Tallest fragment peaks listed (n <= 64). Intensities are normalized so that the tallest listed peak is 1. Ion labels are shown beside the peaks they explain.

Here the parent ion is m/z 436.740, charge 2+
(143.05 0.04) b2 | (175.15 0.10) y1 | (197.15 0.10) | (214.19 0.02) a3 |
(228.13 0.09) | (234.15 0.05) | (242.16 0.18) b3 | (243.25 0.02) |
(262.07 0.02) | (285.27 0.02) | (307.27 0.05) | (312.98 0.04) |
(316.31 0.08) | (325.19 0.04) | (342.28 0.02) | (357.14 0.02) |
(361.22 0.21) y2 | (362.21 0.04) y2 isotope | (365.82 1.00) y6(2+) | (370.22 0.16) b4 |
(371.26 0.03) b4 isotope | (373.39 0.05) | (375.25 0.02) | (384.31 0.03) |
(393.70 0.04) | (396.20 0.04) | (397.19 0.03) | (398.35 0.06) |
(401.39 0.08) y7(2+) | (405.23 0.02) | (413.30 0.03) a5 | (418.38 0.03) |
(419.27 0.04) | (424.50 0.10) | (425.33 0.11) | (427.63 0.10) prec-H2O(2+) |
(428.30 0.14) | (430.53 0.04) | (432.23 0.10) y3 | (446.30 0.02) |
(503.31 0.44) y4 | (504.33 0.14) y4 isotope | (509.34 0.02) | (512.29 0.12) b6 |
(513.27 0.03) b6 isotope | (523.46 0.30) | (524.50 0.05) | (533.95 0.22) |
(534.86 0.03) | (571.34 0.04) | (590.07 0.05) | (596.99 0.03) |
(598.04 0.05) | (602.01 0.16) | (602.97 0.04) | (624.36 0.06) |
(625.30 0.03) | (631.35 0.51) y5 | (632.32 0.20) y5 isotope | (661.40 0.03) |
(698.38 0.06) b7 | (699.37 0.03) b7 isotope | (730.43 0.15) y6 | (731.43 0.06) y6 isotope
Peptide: AAVQAAWR
Confidence: 0.99
Competing matches: n/a
Mods: none | Molecular formula: C39H61N13O10 | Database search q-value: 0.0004 | Precursor neutral mass: 871.465 Da | Order not shown by the fragments: none

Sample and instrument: Derived from Chlamydomonas reinhardtii. Conditions of this sample: run type: fraction series; strain: UTEX 2337 (cell wall-less); material: whole cells; extract: nuclear extract (CelLytic PN kit); method: size exclusion fractionation (BioSep-SEC-s4000), Orbitrap Fusion; fraction: 27. The protein sample was treated with trypsin for digestion. Fragment tolerance: 0.5 m/z.